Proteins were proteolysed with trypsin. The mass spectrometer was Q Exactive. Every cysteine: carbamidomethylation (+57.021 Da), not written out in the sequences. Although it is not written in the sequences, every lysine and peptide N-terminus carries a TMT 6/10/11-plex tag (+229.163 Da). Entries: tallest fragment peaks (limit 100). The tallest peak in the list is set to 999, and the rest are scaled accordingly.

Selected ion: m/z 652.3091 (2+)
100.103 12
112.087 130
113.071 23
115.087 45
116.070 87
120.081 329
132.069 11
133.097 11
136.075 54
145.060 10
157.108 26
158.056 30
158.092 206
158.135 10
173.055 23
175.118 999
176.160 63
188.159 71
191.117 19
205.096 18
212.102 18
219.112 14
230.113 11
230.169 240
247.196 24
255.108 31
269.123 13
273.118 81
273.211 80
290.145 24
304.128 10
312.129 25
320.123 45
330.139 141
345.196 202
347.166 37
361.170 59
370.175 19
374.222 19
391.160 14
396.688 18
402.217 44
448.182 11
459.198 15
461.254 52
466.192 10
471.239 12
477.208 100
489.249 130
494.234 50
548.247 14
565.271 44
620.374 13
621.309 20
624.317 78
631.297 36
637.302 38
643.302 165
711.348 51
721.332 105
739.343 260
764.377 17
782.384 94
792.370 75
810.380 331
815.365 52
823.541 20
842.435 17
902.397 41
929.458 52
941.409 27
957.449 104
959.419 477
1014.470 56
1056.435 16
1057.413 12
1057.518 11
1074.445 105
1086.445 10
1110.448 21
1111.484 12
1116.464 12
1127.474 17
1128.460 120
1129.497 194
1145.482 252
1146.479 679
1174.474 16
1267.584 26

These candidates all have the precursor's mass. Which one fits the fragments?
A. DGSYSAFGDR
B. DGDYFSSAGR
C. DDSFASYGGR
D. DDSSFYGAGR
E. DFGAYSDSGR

DGSYSAFGDR, labeled A. Matched b and y ions stand at 16 for A, 7 for B, 4 for C, 4 for D and 4 for E.

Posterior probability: 99%
Labelled peaks: 175.118: y1 | 959.419: y9 | 810.380: b6 | 120.081: immonium F | 739.343: b5 | 230.169: intact tag | 158.092: y1-NH3 | 345.196: b1 | 1129.497: b9 | 643.302: p-H2O^2+ | 330.139: y3-NH3 | 489.249: b3 | 112.087: immonium R-NH3 | 721.332: b5-H2O | 957.449: b7 | 477.208: y4-NH3 | 782.384: a6 | 273.118: y2-NH3 | 792.370: b6-H2O | 1014.470: b8 | 136.075: immonium Y | 929.458: a7 | 815.365: y7 | 461.254: a3 | 711.348: a5 | 494.234: y4 | 320.123: internal-FGD | 565.271: y5 | 402.217: b2 | 902.397: y8 | 347.166: y3 | 941.409: y9-H2O | 157.108: y1-H2O | 290.145: y2 | 173.055: internal-GD | 374.222: a2 | 191.117: internal-AF-CO | 205.096: internal-FG | 548.247: y5-NH3 | 219.112: internal-AF | 391.160: internal-AFGD | 471.239: b3-H2O | 1111.484: b9-H2O | 145.060: internal-GS